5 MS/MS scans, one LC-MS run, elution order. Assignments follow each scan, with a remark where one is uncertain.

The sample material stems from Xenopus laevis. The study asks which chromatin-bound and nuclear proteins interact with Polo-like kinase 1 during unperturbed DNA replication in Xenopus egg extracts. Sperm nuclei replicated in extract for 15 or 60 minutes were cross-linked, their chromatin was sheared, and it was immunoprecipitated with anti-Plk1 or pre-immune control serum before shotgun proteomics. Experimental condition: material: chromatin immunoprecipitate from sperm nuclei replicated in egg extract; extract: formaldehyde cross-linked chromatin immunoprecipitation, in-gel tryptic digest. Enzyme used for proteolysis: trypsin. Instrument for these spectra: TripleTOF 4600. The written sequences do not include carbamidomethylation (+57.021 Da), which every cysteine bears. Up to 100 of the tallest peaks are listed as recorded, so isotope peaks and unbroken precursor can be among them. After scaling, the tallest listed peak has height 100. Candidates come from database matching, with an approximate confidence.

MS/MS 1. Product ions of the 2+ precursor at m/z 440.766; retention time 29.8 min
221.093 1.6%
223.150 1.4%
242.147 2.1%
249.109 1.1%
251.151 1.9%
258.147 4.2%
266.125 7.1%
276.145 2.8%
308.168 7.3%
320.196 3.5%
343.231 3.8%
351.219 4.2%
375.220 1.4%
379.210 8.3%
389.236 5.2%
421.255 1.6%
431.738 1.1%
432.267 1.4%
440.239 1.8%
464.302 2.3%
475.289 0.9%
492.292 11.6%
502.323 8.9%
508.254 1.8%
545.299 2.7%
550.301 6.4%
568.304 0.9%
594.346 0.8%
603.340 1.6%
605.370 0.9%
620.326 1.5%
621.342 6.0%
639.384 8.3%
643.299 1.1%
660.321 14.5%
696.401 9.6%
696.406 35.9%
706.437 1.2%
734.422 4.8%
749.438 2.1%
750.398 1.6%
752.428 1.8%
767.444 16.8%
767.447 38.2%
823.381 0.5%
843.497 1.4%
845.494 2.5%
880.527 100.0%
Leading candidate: IAGHILEK [95%]
Mods: none
Elemental formula: C40H69N11O11
Protein match: Complex I assembly factor ACAD9, mitochondrial (acad9.S, Q6DDF2)
Protein positions: 602-609
Organism: Xenopus laevis
Labelled peaks: b3 (242.147), y2-H2O (258.147), internal AGH (266.125), y5^2 (320.196), y7-H2O^2 (375.220), b4 (379.210), y3 (389.236), internal GHIL (421.255), a5 (464.302), b5 (492.292), y4 (502.323), y5 (639.384), y6 (696.406), b7 (734.422), y7-H2O (749.438), y7 (767.444), p (880.527)

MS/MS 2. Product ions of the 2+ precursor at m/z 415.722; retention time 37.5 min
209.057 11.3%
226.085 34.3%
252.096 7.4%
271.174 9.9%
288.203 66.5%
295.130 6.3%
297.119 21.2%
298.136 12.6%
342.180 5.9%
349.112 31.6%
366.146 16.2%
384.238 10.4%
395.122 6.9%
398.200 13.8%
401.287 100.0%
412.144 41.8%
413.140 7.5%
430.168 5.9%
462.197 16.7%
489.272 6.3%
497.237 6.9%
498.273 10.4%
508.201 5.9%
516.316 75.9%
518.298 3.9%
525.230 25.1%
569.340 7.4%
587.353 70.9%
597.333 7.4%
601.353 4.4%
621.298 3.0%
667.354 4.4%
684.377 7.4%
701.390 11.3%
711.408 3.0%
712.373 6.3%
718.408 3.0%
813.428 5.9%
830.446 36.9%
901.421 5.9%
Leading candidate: ENADIIR [98%]
Mods: none
Elemental formula: C34H59N11O13
Labelled peaks: b2-H2O (226.085), y2-NH3 (271.174), y2 (288.203), b3-H2O (297.119), y3 (401.287), b4-H2O (412.144), y4 (516.316), b5-H2O (525.230), y5-H2O (569.340), y5 (587.353), y6-NH3 (684.377), y6 (701.390)

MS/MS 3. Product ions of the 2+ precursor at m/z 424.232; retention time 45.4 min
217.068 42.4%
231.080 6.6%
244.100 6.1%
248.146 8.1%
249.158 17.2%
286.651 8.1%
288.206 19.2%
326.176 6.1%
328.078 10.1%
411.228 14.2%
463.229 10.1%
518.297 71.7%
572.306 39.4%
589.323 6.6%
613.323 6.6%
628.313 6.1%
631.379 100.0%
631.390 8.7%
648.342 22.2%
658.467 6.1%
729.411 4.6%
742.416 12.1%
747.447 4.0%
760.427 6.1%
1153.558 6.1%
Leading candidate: unassigned

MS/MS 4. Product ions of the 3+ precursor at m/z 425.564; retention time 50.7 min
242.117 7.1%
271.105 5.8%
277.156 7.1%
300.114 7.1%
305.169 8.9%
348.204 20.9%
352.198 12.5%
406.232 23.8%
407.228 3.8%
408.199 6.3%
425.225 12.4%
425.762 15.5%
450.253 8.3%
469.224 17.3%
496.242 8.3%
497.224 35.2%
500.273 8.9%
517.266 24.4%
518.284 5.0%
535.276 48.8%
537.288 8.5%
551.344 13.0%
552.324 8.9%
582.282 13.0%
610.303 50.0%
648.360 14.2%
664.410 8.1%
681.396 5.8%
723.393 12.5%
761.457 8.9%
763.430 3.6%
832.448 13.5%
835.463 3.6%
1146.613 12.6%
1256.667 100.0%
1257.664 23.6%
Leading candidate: QFTHLIESTAK [99%]
Mods: none
Elemental formula: C57H91N15O18
Labelled peaks: internal THL (352.198), y4 (406.232), y5-H2O (517.266), y5 (535.276), b5-NH3 (610.303), y6 (648.360), b6-NH3 (723.393), y10 (1146.613)

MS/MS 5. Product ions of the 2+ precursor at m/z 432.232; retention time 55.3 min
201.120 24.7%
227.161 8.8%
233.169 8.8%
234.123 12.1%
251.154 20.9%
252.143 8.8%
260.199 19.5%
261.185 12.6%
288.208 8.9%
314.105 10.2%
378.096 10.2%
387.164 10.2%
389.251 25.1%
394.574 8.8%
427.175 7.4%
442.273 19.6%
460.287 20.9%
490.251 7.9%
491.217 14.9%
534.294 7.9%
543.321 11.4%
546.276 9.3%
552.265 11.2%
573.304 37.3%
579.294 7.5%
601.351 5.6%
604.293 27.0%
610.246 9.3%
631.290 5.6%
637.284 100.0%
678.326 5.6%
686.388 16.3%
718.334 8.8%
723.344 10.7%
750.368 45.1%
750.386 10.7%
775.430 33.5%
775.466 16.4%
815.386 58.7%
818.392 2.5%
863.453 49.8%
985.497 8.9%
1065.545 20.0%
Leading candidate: LLM[+15.9949]DDLK [80%]
Labelled peaks: y2 (260.199), internal M[+15.9949]DD (378.096), y4 (490.251), y5 (637.284), y6 (750.368), p (863.453)